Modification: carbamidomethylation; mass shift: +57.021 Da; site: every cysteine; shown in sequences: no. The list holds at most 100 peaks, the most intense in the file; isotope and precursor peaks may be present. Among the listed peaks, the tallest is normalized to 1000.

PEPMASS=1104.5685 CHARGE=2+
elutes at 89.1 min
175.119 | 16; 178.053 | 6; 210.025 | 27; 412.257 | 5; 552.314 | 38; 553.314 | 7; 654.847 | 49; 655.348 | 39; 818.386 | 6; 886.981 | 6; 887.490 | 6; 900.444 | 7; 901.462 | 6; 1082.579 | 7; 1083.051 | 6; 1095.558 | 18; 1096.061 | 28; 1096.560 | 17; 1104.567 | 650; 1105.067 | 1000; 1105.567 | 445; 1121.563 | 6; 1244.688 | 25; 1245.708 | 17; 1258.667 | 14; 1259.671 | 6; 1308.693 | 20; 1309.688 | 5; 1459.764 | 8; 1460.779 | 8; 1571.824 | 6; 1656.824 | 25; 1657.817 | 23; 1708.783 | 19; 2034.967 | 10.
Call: VLQAASGSADAVSVERDTLYR
Match confidence: 60%
Observed mass: 2207.122 Da
Fragment ions: 175.12 y1; 412.26 b4; 552.31 y4; 553.31 y4 13C; 654.85 y11 2+; 655.35 y11 2+ 13C; 900.44 b10; 1095.56 precursor-H2O 2+; 1096.06 precursor-NH3 2+; 1096.56 precursor-NH3 2+ 13C; 1104.57 precursor 2+; 1105.07 precursor 2+ 13C; 1105.57 precursor 2+ 13C2; 1121.56 y9-NH3; 1308.69 y11; 1309.69 y11 13C; 1656.82 b17; 1657.82 b17 13C

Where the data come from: Biological source: Pseudomonas aeruginosa PAO1. The study asks how Pseudomonas aeruginosa changes its proteome when it senses siderophores made by other microbes (xenosiderophores). PAO1 was grown under iron starvation with or without different xenosiderophores, and cell lysates were analysed by shotgun proteomics in biological triplicates. Recorded for this sample: strain: PAO1; material: cell lysate; medium: iron-starvation medium. The protein sample was treated with trypsin for digestion. Acquisition was done on Q Exactive.